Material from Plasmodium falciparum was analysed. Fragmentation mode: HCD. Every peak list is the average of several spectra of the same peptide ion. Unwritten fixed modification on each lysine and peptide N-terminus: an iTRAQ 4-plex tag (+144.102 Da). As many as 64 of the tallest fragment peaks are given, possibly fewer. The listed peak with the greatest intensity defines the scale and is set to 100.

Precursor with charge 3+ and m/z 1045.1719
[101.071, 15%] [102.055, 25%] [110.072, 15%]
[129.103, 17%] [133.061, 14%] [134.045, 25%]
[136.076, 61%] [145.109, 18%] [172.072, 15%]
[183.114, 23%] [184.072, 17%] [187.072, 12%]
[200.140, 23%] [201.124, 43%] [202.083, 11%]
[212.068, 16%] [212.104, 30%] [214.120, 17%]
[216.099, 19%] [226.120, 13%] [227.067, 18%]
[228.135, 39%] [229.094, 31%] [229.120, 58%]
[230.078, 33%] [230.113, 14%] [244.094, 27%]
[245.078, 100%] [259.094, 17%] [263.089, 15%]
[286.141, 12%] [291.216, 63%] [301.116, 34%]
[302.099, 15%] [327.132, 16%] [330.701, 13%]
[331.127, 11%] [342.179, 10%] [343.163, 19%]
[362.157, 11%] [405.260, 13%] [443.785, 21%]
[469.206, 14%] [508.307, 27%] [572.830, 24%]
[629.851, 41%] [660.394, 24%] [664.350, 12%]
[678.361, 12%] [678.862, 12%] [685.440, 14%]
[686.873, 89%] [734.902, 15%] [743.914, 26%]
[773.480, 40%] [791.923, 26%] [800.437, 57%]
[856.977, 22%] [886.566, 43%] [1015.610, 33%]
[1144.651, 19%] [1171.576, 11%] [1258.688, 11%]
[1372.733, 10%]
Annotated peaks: E immonium = 102.06; y1 = 134.05; whole tag = 145.11; internal NG = 172.07; internal SI-H2O = 183.11; internal SN-H2O = 184.07; internal GE = 187.07; internal NL-CO = 200.14; internal SI = 201.12; internal SN = 202.08; internal NE-CO = 216.10; internal NL = 228.14; internal NN = 229.09; internal EV = 229.12; internal ND = 230.08; internal NE = 244.09; y2-H2O = 245.08; internal EE = 259.09; y2 = 263.09; internal GEV = 286.14; internal NGE = 301.12; b3^2+ = 330.70; internal SNE = 331.13; internal NNL = 342.18; internal IND = 343.16; y3 = 362.16; b5^2+ = 443.79; b6^2+ = 508.31; b7^2+ = 572.83; b8^2+ = 629.85; b3 = 660.39; b9-NH3^2+ = 678.36; b9-NH3^2+ M+1 = 678.86; b9^2+ = 686.87; b10-NH3^2+ = 734.90; b4 = 773.48; b11-NH3^2+ = 791.92; b11^2+ = 800.44; b12^2+ = 856.98; b5 = 886.57; b6 = 1015.61; b7 = 1144.65; b18-NH3^2+ = 1171.58; b8 = 1258.69; b9 = 1372.73
Rank 1: KNELLEENNLNINDSNESINGEVED
Posterior probability: 99%
PTMs: only the fixed ones
Formula: C123[13C]6H209N35[15N]2O53
Explained intensity: 75%
Backbone bonds with an ion: 12 of 24
Stretches of unproven order: K1-E3, L10-N11, N13-E22